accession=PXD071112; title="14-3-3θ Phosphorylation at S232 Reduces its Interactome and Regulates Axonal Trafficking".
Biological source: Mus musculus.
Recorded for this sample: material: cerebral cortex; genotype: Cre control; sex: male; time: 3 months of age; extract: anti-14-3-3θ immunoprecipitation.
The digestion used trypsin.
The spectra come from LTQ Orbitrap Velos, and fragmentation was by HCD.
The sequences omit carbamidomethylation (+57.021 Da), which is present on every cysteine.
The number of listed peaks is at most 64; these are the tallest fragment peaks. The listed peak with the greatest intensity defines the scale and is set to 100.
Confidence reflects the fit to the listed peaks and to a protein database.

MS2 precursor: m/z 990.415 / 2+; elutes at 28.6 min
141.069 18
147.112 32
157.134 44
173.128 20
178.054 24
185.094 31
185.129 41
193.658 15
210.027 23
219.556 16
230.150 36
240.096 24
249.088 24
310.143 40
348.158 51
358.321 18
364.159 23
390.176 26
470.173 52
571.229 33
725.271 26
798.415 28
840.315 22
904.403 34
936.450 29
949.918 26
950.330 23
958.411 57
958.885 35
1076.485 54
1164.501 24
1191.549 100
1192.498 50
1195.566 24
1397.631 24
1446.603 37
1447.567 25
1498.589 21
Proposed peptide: LAEQAERYDDM(+15.99)ATCM(+31.99)K
Conf.: 90%
Modified residues: oxidation on M11 and dioxidation on M15
Molecular formula: C78H126N22O32S3
Explained intensity: 41%
Bond coverage: 8 of 15
Taxon: Mus musculus
Observed mass: 1978.815 Da
Residues whose order the peaks leave open: L1-A2, E3-R7, Y8-D9, M11-A12
Fragment ions:
m/z 147.11: y(1)
m/z 310.14: y(2)
m/z 470.17: y(3)
m/z 571.23: y(4)
m/z 185.13: b(2)
m/z 798.42: b(7)
m/z 1076.49: b(9)
m/z 1191.55: b(10)
m/z 725.27: y(11)-H2O²⁺
m/z 157.13: a(2)
m/z 958.41: parent-CH4SO²⁺